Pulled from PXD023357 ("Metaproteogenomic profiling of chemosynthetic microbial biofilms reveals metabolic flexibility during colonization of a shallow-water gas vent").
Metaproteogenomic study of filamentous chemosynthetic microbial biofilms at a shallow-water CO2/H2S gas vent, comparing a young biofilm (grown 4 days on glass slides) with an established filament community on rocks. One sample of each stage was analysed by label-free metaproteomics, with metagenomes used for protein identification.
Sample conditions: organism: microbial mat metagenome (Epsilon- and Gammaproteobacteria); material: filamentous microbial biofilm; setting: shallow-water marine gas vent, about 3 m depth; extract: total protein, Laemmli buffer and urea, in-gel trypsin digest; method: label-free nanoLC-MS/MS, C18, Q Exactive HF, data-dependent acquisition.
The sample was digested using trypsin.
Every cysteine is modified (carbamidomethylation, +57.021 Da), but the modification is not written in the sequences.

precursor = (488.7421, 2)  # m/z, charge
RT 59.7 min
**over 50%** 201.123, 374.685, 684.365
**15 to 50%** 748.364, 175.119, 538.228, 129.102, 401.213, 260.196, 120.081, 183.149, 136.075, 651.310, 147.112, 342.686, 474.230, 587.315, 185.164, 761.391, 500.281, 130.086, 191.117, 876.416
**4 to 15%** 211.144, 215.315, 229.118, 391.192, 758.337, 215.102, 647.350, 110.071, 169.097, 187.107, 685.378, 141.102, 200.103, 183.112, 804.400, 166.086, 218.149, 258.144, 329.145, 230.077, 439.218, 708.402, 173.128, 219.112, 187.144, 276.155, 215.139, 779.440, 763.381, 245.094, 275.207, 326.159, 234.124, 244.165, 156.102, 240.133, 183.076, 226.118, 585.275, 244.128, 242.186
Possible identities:
  DIPLM(+15.99)TDR (80%)
  DLPLM(+15.99)TDR (20%)
The I/L forms fit the peaks equally well.
Fragment assignments, assuming the first:
* 175.119 = y1
* 391.192 = y3
* 538.228 = y4
* 651.310 = y5
* 326.159 = y5(2+)
* 748.364 = y6
* 374.685 = y6(2+)
* 229.118 = b2
* 474.230 = y4-64
* 587.315 = y5-64
* 684.365 = y6-64
* 342.686 = y6-64(2+)
* 201.123 = a2